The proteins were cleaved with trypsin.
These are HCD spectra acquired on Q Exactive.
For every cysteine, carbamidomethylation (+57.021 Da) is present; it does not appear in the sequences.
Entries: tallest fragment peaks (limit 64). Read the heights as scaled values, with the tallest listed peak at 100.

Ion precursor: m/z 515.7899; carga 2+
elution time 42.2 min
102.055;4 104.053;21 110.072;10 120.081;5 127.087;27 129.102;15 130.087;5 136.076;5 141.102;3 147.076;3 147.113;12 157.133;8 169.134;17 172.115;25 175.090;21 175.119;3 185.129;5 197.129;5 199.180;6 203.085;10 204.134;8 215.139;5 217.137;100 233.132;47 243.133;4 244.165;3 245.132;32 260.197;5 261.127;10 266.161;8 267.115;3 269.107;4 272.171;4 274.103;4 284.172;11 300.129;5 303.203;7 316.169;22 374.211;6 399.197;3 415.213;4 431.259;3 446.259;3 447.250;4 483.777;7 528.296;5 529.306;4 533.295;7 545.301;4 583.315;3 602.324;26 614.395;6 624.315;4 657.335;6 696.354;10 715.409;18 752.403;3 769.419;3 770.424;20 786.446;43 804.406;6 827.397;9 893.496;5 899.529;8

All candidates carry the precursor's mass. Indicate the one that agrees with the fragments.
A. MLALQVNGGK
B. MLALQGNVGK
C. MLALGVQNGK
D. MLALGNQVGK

Best fit: D

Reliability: 99%
Annotation:
M immonium: 104.053
y1-H2O+: 129.102
y1-NH3+: 130.087
y1+: 147.113
internal-LA-CO: 157.133
internal-LA: 185.129
y2+: 204.134
a2+: 217.137
b2+: 245.132
internal-GNQ: 300.129
y3+: 303.203
b3+: 316.169
internal-GNQV: 399.197
y4+: 431.259
y5+: 545.301
y6+: 602.324
y7+: 715.409
y8-NH3+: 769.419
y8+: 786.446
y9+: 899.529